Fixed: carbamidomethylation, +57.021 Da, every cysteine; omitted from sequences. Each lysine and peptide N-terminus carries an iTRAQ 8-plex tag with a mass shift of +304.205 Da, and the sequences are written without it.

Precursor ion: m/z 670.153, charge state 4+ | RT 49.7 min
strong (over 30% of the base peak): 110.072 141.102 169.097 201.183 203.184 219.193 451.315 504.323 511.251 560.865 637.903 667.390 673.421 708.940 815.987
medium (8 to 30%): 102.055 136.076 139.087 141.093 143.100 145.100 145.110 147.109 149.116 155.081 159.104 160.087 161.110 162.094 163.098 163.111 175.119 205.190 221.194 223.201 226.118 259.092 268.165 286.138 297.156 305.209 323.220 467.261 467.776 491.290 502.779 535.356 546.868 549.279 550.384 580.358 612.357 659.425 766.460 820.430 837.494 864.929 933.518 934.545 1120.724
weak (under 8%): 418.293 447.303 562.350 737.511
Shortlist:
1. KGVNLPGAAVDLPAVSEK (prob. 99%)
Modifications: only the fixed ones | Theoretical neutral mass: 2676.5942 Da | Matched intensity: 55% | Bonds covered: 14 of 17
Fragment ions: 451.315 is y1 +K; 580.358 is y2 +E; 667.390 is y3 +S; 766.460 is y4 +V; 837.494 is y5 +A; 934.545 is y6 +P; 467.776 is y6++; 737.511 is b1 +K; 447.303 is b3++ +GV; 504.323 is b4++ +N; 1120.724 is b5 +L; 560.865 is b5++; 637.903 is b7++ +PG; 673.421 is b8++ +A; 708.940 is b9++ +A; 815.987 is b11++ +VD; 562.350 is y2-H2O; 141.102 is internal-PA-CO; 155.081 is internal-PG; 169.097 is internal-PA; 226.118 is internal-PGA; 268.165 is internal-LPG; 286.138 is internal-AVD; 297.156 is internal-PGAA; 511.251 is internal-PGAAVD; 102.055 is Imm-E; 305.209 is tag ion

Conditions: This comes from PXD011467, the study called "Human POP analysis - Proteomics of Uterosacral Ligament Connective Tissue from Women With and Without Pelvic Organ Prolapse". The analysed material came from Homo sapiens. Conditions of this sample: material: uterosacral ligament connective tissue. Cleaved with trypsin. Analysis was carried out on Q Exactive.